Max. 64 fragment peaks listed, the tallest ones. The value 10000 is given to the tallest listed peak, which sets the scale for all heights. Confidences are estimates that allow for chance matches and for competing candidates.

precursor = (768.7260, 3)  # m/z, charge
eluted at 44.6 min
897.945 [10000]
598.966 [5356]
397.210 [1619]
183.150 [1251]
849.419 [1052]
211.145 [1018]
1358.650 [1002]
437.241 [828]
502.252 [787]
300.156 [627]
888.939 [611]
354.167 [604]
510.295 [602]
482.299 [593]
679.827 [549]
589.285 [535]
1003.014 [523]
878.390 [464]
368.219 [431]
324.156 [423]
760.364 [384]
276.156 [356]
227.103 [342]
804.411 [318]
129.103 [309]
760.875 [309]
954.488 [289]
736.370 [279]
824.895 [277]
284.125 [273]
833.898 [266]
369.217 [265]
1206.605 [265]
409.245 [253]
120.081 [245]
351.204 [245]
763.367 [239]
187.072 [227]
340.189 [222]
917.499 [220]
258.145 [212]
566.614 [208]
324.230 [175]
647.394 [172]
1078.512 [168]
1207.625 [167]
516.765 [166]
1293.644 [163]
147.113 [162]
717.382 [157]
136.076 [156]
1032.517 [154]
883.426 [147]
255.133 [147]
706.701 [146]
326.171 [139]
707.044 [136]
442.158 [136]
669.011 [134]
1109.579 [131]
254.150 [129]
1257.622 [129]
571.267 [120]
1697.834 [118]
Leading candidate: ADLPLPPELPGGDDLSKSPEEK [99%]
Molecular formula: C101H162N24O37
Mass error: +1.3 ppm
From protein: Cyclin-dependent kinase 13 (CDK13, Q14004)
Organism: Homo sapiens
Neutral mass: 2303.156 Da
Matched peaks: 129.103 (y1-H2O), 147.113 (y1), 183.150 (int. LP-CO), 187.072 (b2), 211.145 (int. LP), 227.103 (int. PE), 258.145 (y2-H2O), 276.156 (y2), 300.156 (b3), 324.156 (int. PPE), 324.230 (int. LPL), 326.171 (int. DLP), 340.189 (int. PEL), 369.217 (a4), 397.210 (b4), 437.241 (int. LPPE), 442.158 (int. PGGDD), 482.299 (a5), 502.252 (y4), 510.295 (b5), 516.765 (y9²⁺), 589.285 (y5), 669.011 (y19³⁺), 679.827 (y13²⁺), 717.382 (y6), 736.370 (y14²⁺), 804.411 (y7), 849.419 (y16²⁺), 888.939 (y17-H2O²⁺), 897.945 (y17²⁺), 917.499 (y8), 954.488 (y18²⁺), 1003.014 (y19²⁺), 1032.517 (y9), 1358.650 (y13), 1697.834 (y16)

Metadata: Taxon: Homo sapiens. These are HCD spectra.